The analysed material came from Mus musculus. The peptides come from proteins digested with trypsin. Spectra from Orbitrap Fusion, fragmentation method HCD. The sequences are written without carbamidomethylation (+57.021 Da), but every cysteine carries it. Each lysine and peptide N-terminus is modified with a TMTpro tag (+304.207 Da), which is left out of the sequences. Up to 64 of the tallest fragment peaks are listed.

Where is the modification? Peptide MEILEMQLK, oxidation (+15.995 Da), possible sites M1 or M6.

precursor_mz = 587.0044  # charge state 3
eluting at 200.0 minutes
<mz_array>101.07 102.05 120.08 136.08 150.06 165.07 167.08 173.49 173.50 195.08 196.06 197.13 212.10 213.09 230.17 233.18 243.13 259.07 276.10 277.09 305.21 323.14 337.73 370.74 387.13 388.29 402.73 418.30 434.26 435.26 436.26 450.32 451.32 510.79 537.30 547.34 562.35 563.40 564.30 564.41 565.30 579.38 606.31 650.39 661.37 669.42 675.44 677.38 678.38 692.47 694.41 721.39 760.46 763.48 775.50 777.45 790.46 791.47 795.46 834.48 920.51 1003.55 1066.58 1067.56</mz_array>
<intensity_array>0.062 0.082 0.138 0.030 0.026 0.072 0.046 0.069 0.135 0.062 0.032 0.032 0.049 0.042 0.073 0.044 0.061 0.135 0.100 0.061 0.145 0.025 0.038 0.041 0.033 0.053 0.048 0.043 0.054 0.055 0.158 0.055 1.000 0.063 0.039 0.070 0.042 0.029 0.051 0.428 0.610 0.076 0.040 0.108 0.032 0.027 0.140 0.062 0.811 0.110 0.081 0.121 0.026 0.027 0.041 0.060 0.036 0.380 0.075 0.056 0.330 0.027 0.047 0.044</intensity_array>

M6 accounts for b2 at 565.30, b3 at 678.38 and b4 at 791.47, which M1 cannot do. The position is M6, as in MEILEM[Oxidation]QLK.

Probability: 99%
Peak annotations:
y1	451.32
y2	564.41
y3	692.47
b1	436.26
b2	565.30
b3	678.38
b4	791.47
b5	920.51
y3-NH3	675.44
y4-CH4SO	775.50
b6-CH4SO	1003.55
a2	537.30
a3	650.39
a4	763.48
int EI	243.13
int EM[Oxidation]-H2O	259.07
int M[Oxidation]Q	276.10
int EM[Oxidation]	277.09
imm. Q	101.07
imm. E	102.05
tag ion	305.21